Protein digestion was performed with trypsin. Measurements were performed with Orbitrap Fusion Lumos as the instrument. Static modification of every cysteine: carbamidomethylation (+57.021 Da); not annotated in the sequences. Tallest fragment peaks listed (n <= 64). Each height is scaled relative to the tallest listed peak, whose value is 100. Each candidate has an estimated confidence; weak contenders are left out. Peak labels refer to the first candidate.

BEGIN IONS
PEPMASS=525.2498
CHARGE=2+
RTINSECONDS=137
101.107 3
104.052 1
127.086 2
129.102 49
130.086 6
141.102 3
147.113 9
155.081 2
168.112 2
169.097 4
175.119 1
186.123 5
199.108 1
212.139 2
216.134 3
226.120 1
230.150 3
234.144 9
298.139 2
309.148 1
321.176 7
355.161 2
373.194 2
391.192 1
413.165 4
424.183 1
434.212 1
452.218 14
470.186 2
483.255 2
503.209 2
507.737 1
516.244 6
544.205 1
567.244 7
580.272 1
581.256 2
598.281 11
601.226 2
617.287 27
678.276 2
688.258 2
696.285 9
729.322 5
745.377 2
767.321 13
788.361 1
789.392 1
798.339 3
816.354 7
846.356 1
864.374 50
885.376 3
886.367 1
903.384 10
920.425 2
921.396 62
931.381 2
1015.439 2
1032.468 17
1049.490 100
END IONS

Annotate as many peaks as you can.
147.113 [y1 +K], 234.144 [y2 +S], 321.176 [y3 +S], 452.218 [y4 +M], 567.244 [y5 +D], 696.285 [y6 +E], 767.321 [y7 +A], 864.374 [y8 +P], 921.396 [y9 +G], 186.123 [b2 +KG], 483.255 [b5 +PAE], 598.281 [b6 +D], 729.322 [b7 +M], 816.354 [b8 +S], 903.384 [b9 +S], 129.102 [y1-H2O], 130.086 [y1-NH3], 216.134 [y2-H2O], 678.276 [y6-H2O], 846.356 [y8-H2O], 168.112 [b2-H2O], 169.097 [b2-NH3], 580.272 [b6-H2O], 581.256 [b6-NH3], 798.339 [b8-H2O], 885.376 [b9-H2O], 886.367 [b9-NH3], 101.107 [a1], 788.361 [a8], 516.244 [precursor-H2O^2], 1049.490 [precursor], 127.086 [int GP-CO], 155.081 [int GP], 226.120 [int GPA], 298.139 [int PAE], 355.161 [int GPAE], 413.165 [int PAED], 544.205 [int PAEDM], 104.052 [imm. M]

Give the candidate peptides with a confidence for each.
KGPAEDMSSK [confident, 99%]

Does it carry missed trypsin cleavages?
missed=1; after K1.